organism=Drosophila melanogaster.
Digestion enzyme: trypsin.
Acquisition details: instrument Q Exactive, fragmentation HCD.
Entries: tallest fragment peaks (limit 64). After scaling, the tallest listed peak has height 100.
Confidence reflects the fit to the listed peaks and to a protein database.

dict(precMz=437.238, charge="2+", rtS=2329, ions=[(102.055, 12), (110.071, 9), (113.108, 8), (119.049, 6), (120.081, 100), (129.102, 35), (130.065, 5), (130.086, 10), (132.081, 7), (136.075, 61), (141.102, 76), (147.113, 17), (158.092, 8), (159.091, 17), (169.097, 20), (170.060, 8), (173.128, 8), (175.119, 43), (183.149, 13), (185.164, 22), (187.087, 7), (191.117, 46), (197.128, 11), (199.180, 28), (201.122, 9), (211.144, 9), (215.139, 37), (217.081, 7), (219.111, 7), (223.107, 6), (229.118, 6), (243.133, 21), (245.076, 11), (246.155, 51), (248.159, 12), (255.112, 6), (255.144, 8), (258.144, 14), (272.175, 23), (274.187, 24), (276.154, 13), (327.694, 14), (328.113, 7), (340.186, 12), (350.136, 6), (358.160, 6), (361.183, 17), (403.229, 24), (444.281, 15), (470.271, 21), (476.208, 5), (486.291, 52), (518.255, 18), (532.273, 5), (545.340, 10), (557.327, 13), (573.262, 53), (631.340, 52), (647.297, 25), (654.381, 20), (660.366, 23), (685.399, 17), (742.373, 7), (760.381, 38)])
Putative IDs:
1. IELDEVR, very high, 99%
Mods: none; Calculated monoisotopic mass: 872.4603 Da; Intensity explained: 22%; Bond coverage: 6 of 6; Organism: Drosophila melanogaster; Observed mass: 872.461 Da; Order not shown by the fragments: none
Peak labels: [(175.119, "y1"), (274.187, "y2"), (403.229, "y3"), (518.255, "y4"), (631.340, "y5"), (760.381, "y6"), (243.133, "b2"), (158.092, "y1-NH3"), (742.373, "y6-H2O"), (215.139, "a2"), (358.160, "int. ELD"), (102.055, "imm E")]